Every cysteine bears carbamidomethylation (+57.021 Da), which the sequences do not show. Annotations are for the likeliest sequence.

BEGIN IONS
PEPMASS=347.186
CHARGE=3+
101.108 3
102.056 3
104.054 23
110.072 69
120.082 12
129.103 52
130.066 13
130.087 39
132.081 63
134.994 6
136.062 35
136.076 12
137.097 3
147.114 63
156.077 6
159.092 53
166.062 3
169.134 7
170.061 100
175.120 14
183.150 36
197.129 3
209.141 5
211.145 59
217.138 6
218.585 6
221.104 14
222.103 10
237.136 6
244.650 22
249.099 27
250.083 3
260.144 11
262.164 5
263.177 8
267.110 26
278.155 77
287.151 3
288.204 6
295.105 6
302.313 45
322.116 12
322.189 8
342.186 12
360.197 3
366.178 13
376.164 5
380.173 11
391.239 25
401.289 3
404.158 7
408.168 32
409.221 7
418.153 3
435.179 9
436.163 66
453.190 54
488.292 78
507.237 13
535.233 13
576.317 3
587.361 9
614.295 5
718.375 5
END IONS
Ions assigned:
y1 +K: 147.114
y2 +M: 278.155
y3 +L: 391.239
y4 +P: 488.292
y4++: 244.650
y5 +V: 587.361
b3 +WEH: 453.190
y1-H2O: 129.103
y1-NH3: 130.087
y2-H2O: 260.144
b3-H2O: 435.179
internal PLM: 342.186
internal EHV: 366.178
imm(K): 101.108
imm(E): 102.056
imm(M): 104.054
imm(H): 110.072
imm(W): 159.092
Peptide matches:
- WEHVPLMK (confidence 0.99)
PTMs: none | Chemical formula: C49H74N12O11S | Theoretical neutral mass: 1038.5321 Da | Matched intensity: 45% | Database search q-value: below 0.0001 | From protein: dTMP kinase (DTYMK, F1MJB1) | Location: 93-100 | Measured neutral mass: 1038.536 Da | Stretches of unproven order: W1-H3

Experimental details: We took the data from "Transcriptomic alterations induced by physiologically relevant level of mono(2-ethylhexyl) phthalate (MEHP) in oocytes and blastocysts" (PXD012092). Sample species: Bos taurus. Recorded for this sample: material: in vitro matured oocytes (pool of 200). Peptides were produced with trypsin as the protease. Run on Q Exactive.